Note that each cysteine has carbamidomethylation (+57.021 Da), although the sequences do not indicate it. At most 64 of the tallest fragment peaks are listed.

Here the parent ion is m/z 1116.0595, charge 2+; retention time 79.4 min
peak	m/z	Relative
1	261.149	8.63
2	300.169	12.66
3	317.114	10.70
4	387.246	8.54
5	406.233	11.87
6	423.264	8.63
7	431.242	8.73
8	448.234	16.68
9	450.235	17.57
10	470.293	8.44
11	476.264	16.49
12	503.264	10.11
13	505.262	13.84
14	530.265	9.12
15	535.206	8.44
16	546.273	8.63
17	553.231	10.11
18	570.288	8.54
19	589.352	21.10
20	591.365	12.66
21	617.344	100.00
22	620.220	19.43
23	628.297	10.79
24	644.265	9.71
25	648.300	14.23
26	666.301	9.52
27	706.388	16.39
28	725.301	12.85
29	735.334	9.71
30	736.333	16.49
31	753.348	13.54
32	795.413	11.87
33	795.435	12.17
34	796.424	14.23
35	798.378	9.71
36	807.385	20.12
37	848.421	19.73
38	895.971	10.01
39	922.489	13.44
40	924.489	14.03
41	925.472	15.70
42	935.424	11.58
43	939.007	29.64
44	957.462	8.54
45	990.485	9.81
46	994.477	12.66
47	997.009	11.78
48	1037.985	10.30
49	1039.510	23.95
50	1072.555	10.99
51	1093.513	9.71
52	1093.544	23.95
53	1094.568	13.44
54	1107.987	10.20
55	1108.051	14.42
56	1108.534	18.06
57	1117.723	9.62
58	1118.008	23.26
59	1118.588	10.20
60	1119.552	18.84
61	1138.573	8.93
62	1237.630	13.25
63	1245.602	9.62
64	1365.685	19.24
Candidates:
1. [-17.0265]-QNEPTLSIQVVDEPLHCLR, 0.65
2. [-17.0265]-QNEPTLSLQVVDEPLHCLR, 0.35
Neutral mass: 2230.104 Da
Identified fragments, taking the likeliest candidate:
mz,ion
448.234,y3
535.206,b5-H2O
553.231,b5
648.300,b6-H2O
666.301,b6
735.334,b7-H2O
753.348,b7
795.435,y6
848.421,b8-H2O
924.489,y7
939.007,y16++
994.477,b9
1039.510,y8
1093.544,b10
1138.573,y9
1237.630,y10
1365.685,y11

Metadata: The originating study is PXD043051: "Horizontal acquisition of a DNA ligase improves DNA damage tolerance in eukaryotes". This one is from Adineta vaga. Protease for the digest: trypsin. Instrument = timsTOF Pro.